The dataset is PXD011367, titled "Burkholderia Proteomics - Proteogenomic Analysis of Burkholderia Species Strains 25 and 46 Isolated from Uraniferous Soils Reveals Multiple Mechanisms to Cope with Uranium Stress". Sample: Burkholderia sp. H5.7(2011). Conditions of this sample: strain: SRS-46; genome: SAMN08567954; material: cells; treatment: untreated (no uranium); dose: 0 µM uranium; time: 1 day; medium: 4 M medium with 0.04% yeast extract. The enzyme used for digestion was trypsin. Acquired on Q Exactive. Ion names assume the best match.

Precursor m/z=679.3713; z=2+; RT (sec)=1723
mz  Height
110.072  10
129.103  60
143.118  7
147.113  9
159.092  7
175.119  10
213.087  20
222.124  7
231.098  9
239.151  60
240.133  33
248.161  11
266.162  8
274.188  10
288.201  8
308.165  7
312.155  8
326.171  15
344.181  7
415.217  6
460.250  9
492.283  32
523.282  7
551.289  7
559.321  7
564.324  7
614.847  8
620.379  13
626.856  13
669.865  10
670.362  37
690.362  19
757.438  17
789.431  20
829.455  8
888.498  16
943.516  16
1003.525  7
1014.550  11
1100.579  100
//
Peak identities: no ion series assigned
Candidate sequences: no confident match
Neutral mass: 1356.728 Da